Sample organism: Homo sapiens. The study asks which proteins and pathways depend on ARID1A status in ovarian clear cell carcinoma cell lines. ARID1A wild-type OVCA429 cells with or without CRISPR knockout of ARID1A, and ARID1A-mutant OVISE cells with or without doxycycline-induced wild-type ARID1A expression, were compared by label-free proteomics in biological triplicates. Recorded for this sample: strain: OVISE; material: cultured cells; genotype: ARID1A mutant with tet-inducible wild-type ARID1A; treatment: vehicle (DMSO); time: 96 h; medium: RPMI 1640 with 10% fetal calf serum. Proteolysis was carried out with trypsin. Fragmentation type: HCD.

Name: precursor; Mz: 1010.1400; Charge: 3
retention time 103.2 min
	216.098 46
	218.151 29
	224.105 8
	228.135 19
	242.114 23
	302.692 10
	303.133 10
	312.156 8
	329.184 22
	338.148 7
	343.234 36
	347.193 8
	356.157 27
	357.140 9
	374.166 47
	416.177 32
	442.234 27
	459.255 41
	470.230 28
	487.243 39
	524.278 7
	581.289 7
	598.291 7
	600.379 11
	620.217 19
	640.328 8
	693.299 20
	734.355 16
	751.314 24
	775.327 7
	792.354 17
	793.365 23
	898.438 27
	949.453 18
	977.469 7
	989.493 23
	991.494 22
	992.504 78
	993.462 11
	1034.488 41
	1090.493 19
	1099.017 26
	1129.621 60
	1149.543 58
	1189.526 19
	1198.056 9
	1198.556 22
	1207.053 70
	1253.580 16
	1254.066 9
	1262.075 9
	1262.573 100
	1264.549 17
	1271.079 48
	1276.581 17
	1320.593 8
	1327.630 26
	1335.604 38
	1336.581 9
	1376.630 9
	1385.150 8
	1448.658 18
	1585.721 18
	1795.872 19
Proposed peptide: ASTNIQDTEGNTPLHLAC(cam)DEERVEEAK as its M+1 isotope
Certainty: fairly confident
Modifications: carbamidomethylation on C18; Molecular formula: C123H199N37O50S; Theoretical neutral mass: 3026.3887 Da; Bonds covered: 15 of 26; From protein: 26S proteasome non-ATPase regulatory subunit 10 (PSMD10, O75832); Residues: 163-189; Protein's organism: Homo sapiens; Observed mass: 3027.398 Da (M+1 peak)
Fragment matches:
m/z 1262.573: y(22)-NH3++
m/z 1207.053: y(21)++
m/z 1149.543: y(20)++
m/z 1271.079: y(22)++
m/z 374.166: b(4)+
m/z 216.098: internal-TN
m/z 459.255: a(5)+
m/z 1034.488: y(18)++
m/z 487.243: b(5)+
m/z 1335.604: y(11)+
m/z 218.151: y(2)+
m/z 470.230: b(5)-NH3+
m/z 356.157: b(4)-H2O+
m/z 898.438: y(15)++
m/z 1099.017: y(19)++
m/z 1327.630: y(23)++
m/z 989.493: y(8)+
m/z 242.114: b(3)-H2O+
m/z 793.365: y(13)++
m/z 1198.556: y(21)-NH3++
m/z 329.184: y(3)-H2O+
m/z 228.135: internal-NI
m/z 1795.872: y(15)+
m/z 1090.493: y(19)-NH3++
m/z 1448.658: y(12)+
m/z 1585.721: y(13)+
m/z 1264.549: y(10)+
m/z 1276.581: b(23)++
m/z 303.133: internal-STN
m/z 1198.056: y(21)-H2O++
m/z 357.140: b(4)-NH3+
m/z 1262.075: y(22)-H2O++
m/z 347.193: y(3)+
m/z 598.291: b(6)-NH3+